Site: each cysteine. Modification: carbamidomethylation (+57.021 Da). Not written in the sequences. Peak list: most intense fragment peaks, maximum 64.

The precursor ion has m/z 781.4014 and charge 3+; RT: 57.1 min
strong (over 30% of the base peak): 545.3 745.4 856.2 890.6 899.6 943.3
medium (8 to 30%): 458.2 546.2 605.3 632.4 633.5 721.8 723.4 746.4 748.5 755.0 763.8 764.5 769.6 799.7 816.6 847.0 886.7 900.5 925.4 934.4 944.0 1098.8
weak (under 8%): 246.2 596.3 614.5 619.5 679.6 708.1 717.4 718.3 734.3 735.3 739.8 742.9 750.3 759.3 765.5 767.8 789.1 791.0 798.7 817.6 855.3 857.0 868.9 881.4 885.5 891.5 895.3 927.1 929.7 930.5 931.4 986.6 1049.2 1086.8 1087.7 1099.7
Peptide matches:
#1 GHPAPMSLPYGFTGIALSSPDVK (99%)
PTMs: none; Chemical formula: C107H164N26O31S; Monoisotopic mass: 2341.1777 Da; Intensity explained: 61%; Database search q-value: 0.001; From protein: Retrotransposon hotspot (RHS) protein 1 (Tb927.5.295b, B2ZWB7); Position in protein: 422-444; Organism: Trypanosoma brucei; Measured neutral mass: 2341.182 Da; Order not fixed by the main ion series: G1-T13, P20-D21
Interpreted peaks: y2 = 246.2, y4 = 458.2, y5 = 545.3, y6 = 632.4, y7 = 745.4, y8 = 816.6, y9 = 929.7, y10 = 986.6, b15++ = 763.8, b16++ = 799.7, b17++ = 856.2, b18++ = 899.6, b19++ = 943.3, b21++ = 1049.2, b22++ = 1098.8, b15-H2O++ = 755.0, b17-H2O++ = 847.0, b18-H2O++ = 890.6, y5 13C = 546.2, y6 13C = 633.5, y7 13C = 746.4, y8 13C = 817.6

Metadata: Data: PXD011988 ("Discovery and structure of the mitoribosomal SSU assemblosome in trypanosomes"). The sample derives from Trypanosoma brucei brucei TREU927. The sample: strain: TREU927; material: affinity-purified mitoribosomal small subunit assembly intermediate. The protease here was trypsin. Measured on LTQ Orbitrap Elite. Fragment masses are of low resolution, good to about 0.5 m/z.